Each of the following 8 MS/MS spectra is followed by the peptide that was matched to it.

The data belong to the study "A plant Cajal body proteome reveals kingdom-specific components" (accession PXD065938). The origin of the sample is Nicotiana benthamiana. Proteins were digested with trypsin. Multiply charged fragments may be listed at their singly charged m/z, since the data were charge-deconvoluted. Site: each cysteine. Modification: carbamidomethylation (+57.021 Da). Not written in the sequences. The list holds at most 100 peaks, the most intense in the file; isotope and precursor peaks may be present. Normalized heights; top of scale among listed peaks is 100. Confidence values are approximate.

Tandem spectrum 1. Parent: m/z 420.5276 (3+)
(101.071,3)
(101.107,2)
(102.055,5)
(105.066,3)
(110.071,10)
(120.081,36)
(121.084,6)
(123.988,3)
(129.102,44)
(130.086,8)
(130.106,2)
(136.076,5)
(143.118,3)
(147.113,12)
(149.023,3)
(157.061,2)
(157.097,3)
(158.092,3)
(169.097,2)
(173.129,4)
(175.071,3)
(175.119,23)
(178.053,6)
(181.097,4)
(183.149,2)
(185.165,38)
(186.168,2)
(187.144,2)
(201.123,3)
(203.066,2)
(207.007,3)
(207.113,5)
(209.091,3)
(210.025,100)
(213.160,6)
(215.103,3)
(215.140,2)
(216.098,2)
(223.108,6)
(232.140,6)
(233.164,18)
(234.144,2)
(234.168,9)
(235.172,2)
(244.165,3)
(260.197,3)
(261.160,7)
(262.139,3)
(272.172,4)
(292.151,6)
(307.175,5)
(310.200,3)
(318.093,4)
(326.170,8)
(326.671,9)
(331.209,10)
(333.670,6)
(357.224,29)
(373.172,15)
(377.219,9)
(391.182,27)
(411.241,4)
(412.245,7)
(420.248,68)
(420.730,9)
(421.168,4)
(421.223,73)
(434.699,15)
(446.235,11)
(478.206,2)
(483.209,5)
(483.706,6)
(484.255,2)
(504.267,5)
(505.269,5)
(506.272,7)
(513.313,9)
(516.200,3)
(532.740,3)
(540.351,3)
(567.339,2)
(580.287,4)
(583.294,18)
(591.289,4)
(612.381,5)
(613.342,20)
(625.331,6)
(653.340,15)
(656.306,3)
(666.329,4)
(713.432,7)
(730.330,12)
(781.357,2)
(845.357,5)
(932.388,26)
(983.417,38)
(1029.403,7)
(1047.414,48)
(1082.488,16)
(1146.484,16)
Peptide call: IVDSDM(+15.99)HDVGR (confidence 0.99)
Intensity explained: 30% | Bonds covered: 10 of 10 | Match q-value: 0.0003 | Order taken from the database: none
Matched peaks:
110.071  imm. H
158.092  y1-NH3
175.119  y1
185.165  a2
186.168  a2 13C
213.160  b2
232.140  y2
292.151  y5^2
318.093  int. DSD
331.209  y3
446.235  y4
583.294  y5
666.329  y6-CH4SO
730.330  y6
781.357  y7-CH4SO
845.357  y7
932.388  y8
983.417  y9-CH4SO
1029.403  y9-H2O
1047.414  y9
1082.488  y10-CH4SO
1146.484  y10

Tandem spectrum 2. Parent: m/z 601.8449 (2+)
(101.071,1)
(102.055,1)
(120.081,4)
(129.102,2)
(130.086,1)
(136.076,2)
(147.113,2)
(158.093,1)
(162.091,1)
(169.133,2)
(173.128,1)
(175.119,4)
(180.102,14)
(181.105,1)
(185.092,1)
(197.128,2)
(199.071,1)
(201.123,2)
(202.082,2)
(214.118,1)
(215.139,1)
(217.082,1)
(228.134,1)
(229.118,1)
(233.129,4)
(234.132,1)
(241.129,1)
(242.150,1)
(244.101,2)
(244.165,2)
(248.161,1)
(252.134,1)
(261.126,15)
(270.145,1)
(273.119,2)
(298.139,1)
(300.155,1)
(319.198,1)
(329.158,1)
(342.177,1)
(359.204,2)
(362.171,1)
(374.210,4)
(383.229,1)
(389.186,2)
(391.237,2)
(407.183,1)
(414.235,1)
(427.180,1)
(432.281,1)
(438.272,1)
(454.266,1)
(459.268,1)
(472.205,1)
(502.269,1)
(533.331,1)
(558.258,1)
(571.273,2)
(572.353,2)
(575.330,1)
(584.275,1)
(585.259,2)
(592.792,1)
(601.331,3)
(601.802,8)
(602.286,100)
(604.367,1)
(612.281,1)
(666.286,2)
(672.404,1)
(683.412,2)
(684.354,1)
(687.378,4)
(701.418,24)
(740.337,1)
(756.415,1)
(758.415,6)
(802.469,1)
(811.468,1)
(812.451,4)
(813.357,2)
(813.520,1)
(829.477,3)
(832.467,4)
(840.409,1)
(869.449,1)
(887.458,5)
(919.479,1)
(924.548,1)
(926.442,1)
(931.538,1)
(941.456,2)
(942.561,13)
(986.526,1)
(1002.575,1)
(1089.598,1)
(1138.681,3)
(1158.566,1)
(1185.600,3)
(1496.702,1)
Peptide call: LM(+15.99)LQPATLATK (confidence 0.99)
Intensity explained: 29% | Bonds covered: 10 of 10 | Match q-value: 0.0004 | Order taken from the database: none
Matched peaks:
101.071  imm. Q
129.102  y1-H2O
130.086  y1-NH3
147.113  y1
197.128  b2-CH4SO
233.129  a2
234.132  a2 13C
248.161  y2
252.134  int. PAT-H2O
261.126  b2
270.145  int. PAT
319.198  y3
374.210  b3
383.229  int. PATL
389.186  int. M(+15.99)LQ
432.281  y4
438.272  b4-CH4SO
454.266  int. PATLA
502.269  b4
533.331  y5
604.367  y6
683.412  y7-H2O
701.418  y7
811.468  y8-H2O
812.451  y8-NH3
829.477  y8
924.548  y9-H2O
942.561  y9
1089.598  y10

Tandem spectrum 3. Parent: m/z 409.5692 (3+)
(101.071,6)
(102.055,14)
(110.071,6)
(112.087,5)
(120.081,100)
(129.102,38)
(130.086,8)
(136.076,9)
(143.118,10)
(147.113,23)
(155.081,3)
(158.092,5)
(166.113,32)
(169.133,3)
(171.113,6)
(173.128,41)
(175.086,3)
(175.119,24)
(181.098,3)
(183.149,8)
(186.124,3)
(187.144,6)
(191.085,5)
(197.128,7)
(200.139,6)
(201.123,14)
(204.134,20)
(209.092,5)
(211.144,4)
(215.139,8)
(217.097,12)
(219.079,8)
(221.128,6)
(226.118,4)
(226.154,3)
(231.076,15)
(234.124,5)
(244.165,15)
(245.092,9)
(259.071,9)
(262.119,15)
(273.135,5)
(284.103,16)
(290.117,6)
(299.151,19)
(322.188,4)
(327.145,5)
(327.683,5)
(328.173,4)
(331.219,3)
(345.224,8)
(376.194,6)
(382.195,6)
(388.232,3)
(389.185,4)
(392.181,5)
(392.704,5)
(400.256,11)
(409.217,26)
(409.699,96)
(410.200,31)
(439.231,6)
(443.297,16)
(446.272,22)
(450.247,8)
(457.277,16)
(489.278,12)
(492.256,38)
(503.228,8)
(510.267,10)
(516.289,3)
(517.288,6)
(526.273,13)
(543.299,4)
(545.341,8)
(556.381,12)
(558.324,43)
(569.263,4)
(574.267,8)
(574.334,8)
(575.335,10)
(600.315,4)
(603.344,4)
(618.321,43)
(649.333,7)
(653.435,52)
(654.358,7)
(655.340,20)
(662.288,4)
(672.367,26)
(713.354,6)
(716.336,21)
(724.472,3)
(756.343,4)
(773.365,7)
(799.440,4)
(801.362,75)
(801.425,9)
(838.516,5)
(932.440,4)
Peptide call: M(+15.99)AAVNAPIAKPK (confidence 0.99)
Intensity explained: 19% | Bonds covered: 9 of 11 | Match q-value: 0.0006 | Order taken from the database: M1-A2, A9-K10
Matched peaks:
129.102  y1-H2O
130.086  y1-NH3
147.113  y1
155.081  b2-CH4SO
191.085  a2
219.079  b2
226.118  b3-CH4SO
226.154  y2-H2O
244.165  y2
262.119  a3
290.117  b3
389.185  b4
439.231  b5-CH4SO
443.297  y4
503.228  b5
510.267  b6-CH4SO
556.381  y5
574.267  b6
653.435  y6
724.472  y7
838.516  y8

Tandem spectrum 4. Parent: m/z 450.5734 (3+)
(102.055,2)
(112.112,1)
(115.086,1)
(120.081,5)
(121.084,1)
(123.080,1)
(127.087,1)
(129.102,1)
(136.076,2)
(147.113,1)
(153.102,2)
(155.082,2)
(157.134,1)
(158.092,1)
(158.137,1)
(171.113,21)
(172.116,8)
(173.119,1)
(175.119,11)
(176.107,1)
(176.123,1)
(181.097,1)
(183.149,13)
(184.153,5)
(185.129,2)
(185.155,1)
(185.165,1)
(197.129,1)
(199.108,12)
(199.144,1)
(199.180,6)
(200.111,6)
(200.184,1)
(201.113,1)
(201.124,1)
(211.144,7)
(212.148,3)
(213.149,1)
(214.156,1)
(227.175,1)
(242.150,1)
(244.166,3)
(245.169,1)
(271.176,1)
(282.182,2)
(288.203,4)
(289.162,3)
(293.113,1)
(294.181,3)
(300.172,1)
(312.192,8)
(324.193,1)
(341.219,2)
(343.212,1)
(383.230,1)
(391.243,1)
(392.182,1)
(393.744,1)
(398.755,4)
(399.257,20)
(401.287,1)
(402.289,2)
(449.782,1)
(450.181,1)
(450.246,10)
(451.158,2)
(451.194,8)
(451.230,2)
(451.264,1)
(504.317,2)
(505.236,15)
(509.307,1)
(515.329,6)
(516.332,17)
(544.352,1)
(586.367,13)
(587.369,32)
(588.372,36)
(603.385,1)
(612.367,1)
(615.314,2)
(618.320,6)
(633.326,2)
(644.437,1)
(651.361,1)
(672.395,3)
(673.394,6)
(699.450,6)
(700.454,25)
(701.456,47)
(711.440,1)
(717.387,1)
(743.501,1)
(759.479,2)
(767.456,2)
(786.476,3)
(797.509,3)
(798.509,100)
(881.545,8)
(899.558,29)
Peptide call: QLVYEVISENR (confidence 0.90)
Intensity explained: 8% | Bonds covered: 7 of 10 | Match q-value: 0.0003 | Order taken from the database: Q1-L2, Y4-E5, S8-E9
Matched peaks:
102.055  imm. E
136.076  imm. Y
158.092  y1-NH3
175.119  y1
176.123  y1 13C
214.156  a2
242.150  b2
289.162  y2
324.193  b3-NH3
341.219  b3
505.236  y4
615.314  b5-H2O
618.320  y5
633.326  b5
717.387  y6

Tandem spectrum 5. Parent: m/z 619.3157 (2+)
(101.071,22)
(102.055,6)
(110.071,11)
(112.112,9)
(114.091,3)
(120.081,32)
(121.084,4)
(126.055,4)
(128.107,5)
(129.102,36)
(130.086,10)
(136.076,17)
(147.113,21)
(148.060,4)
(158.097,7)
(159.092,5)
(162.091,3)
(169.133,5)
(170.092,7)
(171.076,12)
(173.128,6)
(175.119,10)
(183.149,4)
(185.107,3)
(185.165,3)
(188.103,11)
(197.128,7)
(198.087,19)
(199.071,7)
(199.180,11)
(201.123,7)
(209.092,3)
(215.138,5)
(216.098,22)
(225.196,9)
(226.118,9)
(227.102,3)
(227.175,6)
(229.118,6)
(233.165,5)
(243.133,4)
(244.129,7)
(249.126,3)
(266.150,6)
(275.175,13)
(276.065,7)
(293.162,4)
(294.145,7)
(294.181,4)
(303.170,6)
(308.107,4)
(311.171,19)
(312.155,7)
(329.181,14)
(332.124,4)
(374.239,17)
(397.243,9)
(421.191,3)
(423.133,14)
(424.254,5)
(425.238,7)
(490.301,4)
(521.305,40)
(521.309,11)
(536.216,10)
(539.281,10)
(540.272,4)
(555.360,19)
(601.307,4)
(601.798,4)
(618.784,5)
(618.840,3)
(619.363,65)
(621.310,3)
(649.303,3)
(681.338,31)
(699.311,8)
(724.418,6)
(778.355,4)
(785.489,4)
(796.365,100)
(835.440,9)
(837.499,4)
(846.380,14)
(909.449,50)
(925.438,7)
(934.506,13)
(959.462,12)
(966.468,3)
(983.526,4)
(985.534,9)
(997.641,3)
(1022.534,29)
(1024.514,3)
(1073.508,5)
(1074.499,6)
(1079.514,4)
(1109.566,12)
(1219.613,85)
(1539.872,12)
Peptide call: QSLIDCFLNK (confidence 0.99)
Intensity explained: 54% | Bonds covered: 8 of 9 | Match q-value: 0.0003 | Order taken from the database: L8-N9
Matched peaks:
101.071  a1
120.081  imm. F
121.084  imm. F 13C
129.102  y1-H2O
130.086  y1-NH3
147.113  y1
173.128  int. SL-CO
188.103  a2
198.087  b2-H2O
199.071  b2-NH3
199.180  int. LI-CO
201.123  int. SL
216.098  b2
227.175  int. LI
229.118  int. ID
244.129  y2-NH3
276.065  int. DC
308.107  int. CF
311.171  b3-H2O
312.155  b3-NH3
329.181  b3
374.239  y3
421.191  int. CFL
423.133  int. DCF
424.254  b4-H2O
425.238  b4-NH3
521.309  y4
536.216  int. IDCF
539.281  b5-H2O
681.338  y5
699.311  b6-H2O
778.355  y6-H2O
796.365  y6
846.380  b7-H2O
909.449  y7
959.462  b8-H2O
1022.534  y8
1073.508  b9-H2O
1074.499  b9-NH3
1109.566  y9

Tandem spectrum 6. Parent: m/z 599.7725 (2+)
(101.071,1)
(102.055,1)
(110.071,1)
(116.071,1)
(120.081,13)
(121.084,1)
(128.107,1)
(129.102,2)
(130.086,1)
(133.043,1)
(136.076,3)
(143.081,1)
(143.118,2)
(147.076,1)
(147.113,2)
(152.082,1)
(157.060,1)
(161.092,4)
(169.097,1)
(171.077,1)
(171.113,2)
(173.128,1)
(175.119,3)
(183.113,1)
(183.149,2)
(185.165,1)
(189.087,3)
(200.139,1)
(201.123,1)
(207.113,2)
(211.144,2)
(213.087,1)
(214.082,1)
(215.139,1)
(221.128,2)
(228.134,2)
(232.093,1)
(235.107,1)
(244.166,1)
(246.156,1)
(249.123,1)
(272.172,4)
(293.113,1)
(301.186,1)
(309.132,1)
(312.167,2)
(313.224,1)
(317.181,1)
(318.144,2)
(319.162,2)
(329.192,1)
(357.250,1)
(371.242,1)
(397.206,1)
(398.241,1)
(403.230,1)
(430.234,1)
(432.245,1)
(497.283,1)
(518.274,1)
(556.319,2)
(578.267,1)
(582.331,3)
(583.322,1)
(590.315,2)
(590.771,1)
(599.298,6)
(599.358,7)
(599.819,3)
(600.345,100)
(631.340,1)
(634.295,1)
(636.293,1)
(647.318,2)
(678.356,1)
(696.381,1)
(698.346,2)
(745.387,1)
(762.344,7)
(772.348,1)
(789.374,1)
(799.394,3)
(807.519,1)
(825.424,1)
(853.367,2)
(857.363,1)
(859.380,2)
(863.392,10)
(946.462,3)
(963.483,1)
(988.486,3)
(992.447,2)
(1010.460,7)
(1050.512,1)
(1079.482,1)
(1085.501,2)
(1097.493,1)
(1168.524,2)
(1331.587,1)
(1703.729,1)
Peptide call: TSFTDEM(+15.99)VPR (confidence 0.99)
Intensity explained: 27% | Bonds covered: 9 of 9 | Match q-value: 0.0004 | Order taken from the database: none
Matched peaks:
102.055  imm. E
120.081  imm. F
121.084  imm. F 13C
161.092  a2
171.077  b2-H2O
175.119  y1
189.087  b2
272.172  y2
318.144  b3-H2O
371.242  y3
518.274  y4
583.322  y5-CH4SO
590.771  p-H2O^2
647.318  y5
698.346  y6-CH4SO
762.344  y6
799.394  y7-CH4SO
863.392  y7
946.462  y8-CH4SO
992.447  y8-H2O
1010.460  y8
1079.482  y9-H2O
1097.493  y9

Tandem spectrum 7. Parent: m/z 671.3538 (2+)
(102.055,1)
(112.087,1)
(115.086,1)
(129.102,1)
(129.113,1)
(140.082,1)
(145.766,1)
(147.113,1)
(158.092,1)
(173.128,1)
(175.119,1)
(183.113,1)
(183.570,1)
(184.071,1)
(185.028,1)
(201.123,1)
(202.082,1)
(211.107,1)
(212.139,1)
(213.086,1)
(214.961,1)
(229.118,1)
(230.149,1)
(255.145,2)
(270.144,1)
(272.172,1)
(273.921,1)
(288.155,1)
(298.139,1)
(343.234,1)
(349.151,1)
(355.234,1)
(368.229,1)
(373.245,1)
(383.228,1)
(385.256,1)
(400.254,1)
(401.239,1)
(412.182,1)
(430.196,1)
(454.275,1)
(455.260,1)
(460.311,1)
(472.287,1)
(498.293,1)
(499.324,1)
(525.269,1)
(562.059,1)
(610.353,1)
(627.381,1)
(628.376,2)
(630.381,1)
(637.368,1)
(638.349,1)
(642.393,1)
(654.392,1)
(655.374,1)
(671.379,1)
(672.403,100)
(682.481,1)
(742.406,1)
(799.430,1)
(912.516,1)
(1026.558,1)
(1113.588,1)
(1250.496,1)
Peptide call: EVSNLGDQVGPVK (confidence 0.99)
Intensity explained: 3% | Bonds covered: 10 of 12 | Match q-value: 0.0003 | Order taken from the database: E1-V2, P11-V12
Matched peaks:
102.055  a1
129.102  y1-H2O
147.113  y1
201.123  a2
211.107  b2-H2O
229.118  b2
288.155  a3
298.139  b3-H2O
343.234  y3
383.228  y4-NH3
400.254  y4
412.182  b4-H2O
430.196  b4
499.324  y5
525.269  b5-H2O
610.353  y6-NH3
627.381  y6
742.406  y7
799.430  y8
912.516  y9
1026.558  y10
1113.588  y11

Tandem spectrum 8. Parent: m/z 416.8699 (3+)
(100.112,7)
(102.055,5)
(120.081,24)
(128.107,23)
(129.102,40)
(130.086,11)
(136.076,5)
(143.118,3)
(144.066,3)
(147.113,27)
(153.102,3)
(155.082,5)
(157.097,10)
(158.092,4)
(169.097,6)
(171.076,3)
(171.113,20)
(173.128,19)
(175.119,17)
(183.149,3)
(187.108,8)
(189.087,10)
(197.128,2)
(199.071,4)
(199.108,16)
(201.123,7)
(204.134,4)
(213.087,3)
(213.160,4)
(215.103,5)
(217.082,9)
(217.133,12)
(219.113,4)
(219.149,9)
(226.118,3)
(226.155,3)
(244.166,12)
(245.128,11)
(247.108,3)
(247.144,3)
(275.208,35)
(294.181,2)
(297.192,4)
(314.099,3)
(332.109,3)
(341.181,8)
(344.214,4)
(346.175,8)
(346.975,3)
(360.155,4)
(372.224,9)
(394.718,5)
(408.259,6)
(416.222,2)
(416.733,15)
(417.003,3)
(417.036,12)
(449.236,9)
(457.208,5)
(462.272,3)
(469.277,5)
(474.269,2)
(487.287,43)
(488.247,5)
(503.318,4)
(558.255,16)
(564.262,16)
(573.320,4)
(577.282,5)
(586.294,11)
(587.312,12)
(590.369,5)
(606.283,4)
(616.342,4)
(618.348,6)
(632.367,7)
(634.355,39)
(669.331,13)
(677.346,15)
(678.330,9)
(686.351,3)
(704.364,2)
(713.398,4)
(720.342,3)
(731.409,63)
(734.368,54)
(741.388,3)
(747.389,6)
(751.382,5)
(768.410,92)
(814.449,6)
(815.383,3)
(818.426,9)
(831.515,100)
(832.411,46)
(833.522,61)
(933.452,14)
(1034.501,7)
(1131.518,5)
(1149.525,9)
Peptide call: VDTDAEDVEKK (confidence 0.90)
Intensity explained: 16% | Bonds covered: 9 of 10 | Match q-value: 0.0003 | Order taken from the database: V8-E9
Matched peaks:
102.055  imm. E
129.102  y1-H2O
130.086  y1-NH3
147.113  y1
187.108  a2
215.103  b2
275.208  y2
503.318  y4
618.348  y5
747.389  y6
818.426  y7
933.452  y8
1034.501  y9
1131.518  y10-H2O
1149.525  y10